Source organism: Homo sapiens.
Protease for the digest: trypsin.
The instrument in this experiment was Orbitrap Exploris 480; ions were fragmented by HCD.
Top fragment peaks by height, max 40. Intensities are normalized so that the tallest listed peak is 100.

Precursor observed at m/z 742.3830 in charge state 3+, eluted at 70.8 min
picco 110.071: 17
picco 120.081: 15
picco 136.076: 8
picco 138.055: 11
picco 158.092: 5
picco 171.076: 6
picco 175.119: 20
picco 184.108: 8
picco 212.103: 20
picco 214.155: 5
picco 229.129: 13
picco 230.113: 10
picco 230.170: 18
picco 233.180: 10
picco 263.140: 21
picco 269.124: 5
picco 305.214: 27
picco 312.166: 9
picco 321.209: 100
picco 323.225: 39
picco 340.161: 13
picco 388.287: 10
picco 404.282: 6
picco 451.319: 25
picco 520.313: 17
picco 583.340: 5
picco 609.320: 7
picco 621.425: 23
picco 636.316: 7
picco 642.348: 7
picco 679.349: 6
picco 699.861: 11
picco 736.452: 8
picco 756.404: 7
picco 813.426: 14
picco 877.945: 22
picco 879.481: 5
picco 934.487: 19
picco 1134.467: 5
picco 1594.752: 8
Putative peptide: AGTQIENIDEDFRDGLK[+304.2071]
Chance of being right: 0.99
Modified residues: a TMTpro tag on K17
Chemical formula: C89[13C]7H154N24[15N]2O34
Theoretical neutral mass: 2224.1296 Da
Explained intensity: 40%
Bonds covered: 11 of 16
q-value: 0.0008
Species: Homo sapiens
Neutral mass: 2224.127 Da
Order taken from the database: A1-T3, E10-D11, F12-R13, G15-L16
Fragment assignments: 120.081 -> immonium F, 212.103 -> b3-H2O, 230.113 -> b3, 305.214 -> intact tag, 340.161 -> b4-H2O, 451.319 -> y1, 520.313 -> y6++, 621.425 -> y3, 642.348 -> y8++, 699.861 -> y9++, 736.452 -> y4, 756.404 -> y10++, 813.426 -> y11++, 877.945 -> y12++, 934.487 -> y13++